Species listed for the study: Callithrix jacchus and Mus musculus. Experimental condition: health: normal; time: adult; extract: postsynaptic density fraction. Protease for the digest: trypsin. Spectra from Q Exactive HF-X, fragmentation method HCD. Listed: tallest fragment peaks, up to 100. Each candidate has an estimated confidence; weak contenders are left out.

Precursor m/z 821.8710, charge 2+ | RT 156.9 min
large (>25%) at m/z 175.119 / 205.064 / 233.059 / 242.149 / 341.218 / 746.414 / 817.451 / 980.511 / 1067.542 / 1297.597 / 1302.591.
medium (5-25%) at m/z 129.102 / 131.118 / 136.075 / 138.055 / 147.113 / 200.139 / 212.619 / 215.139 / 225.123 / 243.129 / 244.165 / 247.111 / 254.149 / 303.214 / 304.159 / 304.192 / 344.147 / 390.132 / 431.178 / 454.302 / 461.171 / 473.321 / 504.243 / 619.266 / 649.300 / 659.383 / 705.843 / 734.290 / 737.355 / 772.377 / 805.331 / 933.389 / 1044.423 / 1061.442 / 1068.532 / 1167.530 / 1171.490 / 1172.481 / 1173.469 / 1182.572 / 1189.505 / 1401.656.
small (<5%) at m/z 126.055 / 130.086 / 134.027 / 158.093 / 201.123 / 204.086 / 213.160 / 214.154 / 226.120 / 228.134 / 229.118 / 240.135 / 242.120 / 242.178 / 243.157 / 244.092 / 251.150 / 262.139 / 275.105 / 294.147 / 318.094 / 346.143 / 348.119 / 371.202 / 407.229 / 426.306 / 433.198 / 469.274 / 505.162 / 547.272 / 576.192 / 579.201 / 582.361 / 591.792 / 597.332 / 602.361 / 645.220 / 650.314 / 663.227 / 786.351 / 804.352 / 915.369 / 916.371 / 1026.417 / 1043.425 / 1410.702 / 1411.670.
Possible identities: {"AC(cm)LDDSYASGEGLKR": "high"}
Modifications: carboxymethylation on C2
Formula: C67H107N19O27S
Calculated monoisotopic mass: 1641.7304 Da
Precursor error: -1.8 ppm
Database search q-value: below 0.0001
Order taken from the database: G12-L13
Labelled peaks:
175.12,y1
303.21,y2
473.32,y4
602.36,y5
659.38,y6
746.41,y7
817.45,y8
980.51,y9
1067.54,y10
1182.57,y11
591.79,y11(2+)
1297.60,y12
649.30,y12(2+)
705.84,y13(2+)
786.35,y14(2+)
233.06,b2
346.14,b3
461.17,b4
576.19,b5
663.23,b6
158.09,y1-NH3
645.22,b6-H2O
205.06,a2
244.09,internal-GEG
318.09,internal-DDS
344.15,internal-LDD
390.13,internal-C(cm)LD
431.18,internal-LDDS
505.16,internal-C(cm)LDD
136.08,immonium Y
Probably co-isolated: IQVLQQQADDAEER (2+), giving b2 242.15, y2 304.16, b3 341.22, b4 454.30, y4 504.24, b5 582.36, y5 619.27, y6 734.29, y7 805.33, y8 933.39, y9 1061.44, y10 1189.51, y11 1302.59, y12 1401.66